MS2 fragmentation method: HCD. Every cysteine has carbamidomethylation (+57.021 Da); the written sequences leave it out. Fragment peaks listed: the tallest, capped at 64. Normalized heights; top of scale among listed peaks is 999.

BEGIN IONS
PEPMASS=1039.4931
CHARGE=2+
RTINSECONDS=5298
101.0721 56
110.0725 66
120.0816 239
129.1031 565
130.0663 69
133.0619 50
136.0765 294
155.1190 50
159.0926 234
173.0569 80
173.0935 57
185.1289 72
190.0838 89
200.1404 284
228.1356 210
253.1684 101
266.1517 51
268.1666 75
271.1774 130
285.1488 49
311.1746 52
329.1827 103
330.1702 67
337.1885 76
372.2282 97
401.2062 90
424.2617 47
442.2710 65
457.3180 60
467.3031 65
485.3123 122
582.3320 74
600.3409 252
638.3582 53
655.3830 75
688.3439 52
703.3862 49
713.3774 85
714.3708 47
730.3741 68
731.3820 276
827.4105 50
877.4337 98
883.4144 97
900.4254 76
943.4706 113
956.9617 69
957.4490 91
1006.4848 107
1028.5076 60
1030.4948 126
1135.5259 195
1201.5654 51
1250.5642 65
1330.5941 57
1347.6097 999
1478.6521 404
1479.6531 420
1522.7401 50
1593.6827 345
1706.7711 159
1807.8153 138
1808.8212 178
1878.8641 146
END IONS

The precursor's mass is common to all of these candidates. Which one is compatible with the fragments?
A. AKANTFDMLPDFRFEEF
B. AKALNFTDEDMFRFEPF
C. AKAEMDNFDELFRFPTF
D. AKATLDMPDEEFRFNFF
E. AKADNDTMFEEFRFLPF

AKATLDMPDEEFRFNFF, option D.

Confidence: 0.99
Peak identities: y5+ = 730.37 | y6+ = 877.43 | y7+ = 1006.48 | y8+ = 1135.53 | y9+ = 1250.56 | y10+ = 1347.61 | y11+ = 1478.65 | y12+ = 1593.68 | y13+ = 1706.77 | y14+ = 1807.82 | y15+ = 1878.86 | b2+ = 200.14 | b3+ = 271.18 | b4+ = 372.23 | b5+ = 485.31 | b6+ = 600.34 | b7+ = 731.38 | b9+ = 943.47 | b11+ = 1201.57 | b15++ = 883.41 | b16++ = 956.96 | b3-H2O+ = 253.17 | b5-H2O+ = 467.30 | b6-H2O+ = 582.33 | b7-H2O+ = 713.38 | b12-H2O+ = 1330.59 | a5+ = 457.32 | a7+ = 703.39 | parent-H2O++ = 1030.49 | internal AT = 173.09 | internal TLD = 330.17 | internal ATLD = 401.21 | immonium F = 120.08 | y11+ 13C = 1479.65 | y14+ 13C = 1808.82